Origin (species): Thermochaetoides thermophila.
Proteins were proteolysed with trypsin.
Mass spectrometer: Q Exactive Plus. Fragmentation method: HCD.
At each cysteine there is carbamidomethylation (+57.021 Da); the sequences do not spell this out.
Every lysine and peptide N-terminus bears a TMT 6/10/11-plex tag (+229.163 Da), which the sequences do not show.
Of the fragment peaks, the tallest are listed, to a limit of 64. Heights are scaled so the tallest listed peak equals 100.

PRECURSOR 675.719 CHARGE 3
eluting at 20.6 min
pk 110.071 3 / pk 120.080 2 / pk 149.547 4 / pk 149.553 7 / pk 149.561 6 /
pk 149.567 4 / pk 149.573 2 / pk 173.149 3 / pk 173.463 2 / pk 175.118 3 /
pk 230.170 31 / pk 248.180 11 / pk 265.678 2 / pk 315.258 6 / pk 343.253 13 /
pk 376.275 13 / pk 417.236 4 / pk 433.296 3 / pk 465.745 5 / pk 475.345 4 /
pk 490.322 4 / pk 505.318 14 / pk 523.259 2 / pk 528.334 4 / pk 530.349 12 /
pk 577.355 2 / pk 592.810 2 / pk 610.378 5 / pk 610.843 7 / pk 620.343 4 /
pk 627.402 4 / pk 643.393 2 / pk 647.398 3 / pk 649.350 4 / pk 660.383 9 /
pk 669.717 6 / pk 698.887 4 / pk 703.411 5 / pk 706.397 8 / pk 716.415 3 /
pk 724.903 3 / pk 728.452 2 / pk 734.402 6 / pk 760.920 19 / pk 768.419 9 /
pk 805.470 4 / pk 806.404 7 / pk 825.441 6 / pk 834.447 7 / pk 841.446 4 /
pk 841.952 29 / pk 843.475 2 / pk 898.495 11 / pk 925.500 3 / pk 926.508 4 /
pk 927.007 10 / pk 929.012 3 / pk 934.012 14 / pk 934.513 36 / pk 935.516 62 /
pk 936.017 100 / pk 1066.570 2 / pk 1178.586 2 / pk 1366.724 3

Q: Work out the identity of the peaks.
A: y1 376.275, y2 505.318, y3 620.343, y5 806.404, y7++ 610.843, y8++ 660.383, y9++ 724.903, y10++ 768.419, y11++ 841.952, b1 343.253, b2 490.322, b3 577.355, b4 706.397, b5 805.470, b7++ 610.378, b9++ 703.411, b10++ 760.920, b11++ 825.441, a1 315.258, precursor-H2O+++ 669.717, EVGK internal 643.393, imm F 120.080, whole tag 230.170

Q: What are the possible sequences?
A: {"IFSEVGKGEDEK": "99%"}

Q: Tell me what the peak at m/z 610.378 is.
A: m/z 610.378 = b7++; the first 7 residues (IFSEVGK), charge 2+.

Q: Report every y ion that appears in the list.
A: y1, y2, y3, y5, y7, y8, y9, y10 and y11.

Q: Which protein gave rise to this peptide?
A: D3,D2-enoyl-CoA isomerase-like protein (CTHT_0025580, G0S606, Chaetomium thermophilum), residues 192 to 203.